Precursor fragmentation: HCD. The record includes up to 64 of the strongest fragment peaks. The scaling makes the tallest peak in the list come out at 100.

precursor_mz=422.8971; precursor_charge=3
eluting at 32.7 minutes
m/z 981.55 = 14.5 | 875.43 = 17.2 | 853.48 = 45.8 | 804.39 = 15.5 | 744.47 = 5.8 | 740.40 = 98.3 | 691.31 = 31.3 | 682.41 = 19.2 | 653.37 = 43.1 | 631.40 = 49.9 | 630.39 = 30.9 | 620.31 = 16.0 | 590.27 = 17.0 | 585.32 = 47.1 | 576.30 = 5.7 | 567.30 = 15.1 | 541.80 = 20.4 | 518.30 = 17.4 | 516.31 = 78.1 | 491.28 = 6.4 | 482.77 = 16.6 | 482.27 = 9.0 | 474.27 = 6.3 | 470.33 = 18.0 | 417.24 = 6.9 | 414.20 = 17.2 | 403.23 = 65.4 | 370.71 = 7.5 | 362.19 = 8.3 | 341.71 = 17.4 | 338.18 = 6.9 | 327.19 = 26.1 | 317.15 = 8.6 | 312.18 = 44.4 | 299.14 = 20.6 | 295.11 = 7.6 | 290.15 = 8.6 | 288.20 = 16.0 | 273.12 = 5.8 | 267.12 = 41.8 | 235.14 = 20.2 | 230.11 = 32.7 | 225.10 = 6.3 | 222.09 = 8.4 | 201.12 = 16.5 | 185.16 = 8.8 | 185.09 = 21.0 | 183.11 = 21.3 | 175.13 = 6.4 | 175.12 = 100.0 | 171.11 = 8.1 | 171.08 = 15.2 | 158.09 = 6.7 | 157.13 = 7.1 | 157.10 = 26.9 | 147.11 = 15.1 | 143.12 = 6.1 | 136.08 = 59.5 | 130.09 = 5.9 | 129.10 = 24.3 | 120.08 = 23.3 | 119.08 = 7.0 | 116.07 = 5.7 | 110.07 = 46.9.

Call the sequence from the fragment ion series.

The precursor is at m/z 422.8971, its charge is 3+, and its neutral mass is 1265.669 Da.

In the y series, reading runs from the C-terminus and begins at water plus a proton (19.018):
y1 175.12: +156.10 = R
y2 290.15: +115.03 = D
y3 403.23: +113.08 = L/I
y4 516.31: +113.08 = L/I
y5 653.37: +137.06 = H
y6 740.40: +87.03 = S
y7 853.48: +113.08 = L/I
y8 981.55: +128.07 = Q
Difference between MH+ and the last y ion: 285.13 = maybe E + R; order not shown

Beginning at a proton (1.007), read the b ions from the N-terminus:
b2 185.09: +184.08 = maybe P + S; order not shown
b4 414.20: +229.11 = maybe Q + T; order not shown

Across the two ladders, b 185.09 to the complement of y 981.55: 101.04 = T

So far the sequence reads <gap 184.08>TQLSHLLDR, with masses in place of the unread parts. I and L are not distinguished.

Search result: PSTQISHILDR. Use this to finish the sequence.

184.08 Da is PS, whose residues add up to 184.085.
Peptide mass: 1265.673 Da (calculated).

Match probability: 99%
Assigned peaks: 175.12 y1; 290.15 y2; 403.23 y3; 516.31 y4; 653.37 y5; 327.19 y5++; 740.40 y6; 370.71 y6++; 853.48 y7; 981.55 y8; 491.28 y8++; 541.80 y9++; 585.32 y10++; 185.09 b2; 414.20 b4; 158.09 y1-NH3; 273.12 y2-NH3; 362.19 y6-NH3++; 482.27 y8-H2O++; 482.77 y8-NH3++; 157.10 a2; 183.11 int. IS-H2O; 201.12 int. IS; 225.10 int. SH; 230.11 int. TQ; 299.14 int. STQ-H2O; 317.15 int. STQ; 338.18 int. ISH; 110.07 immonium H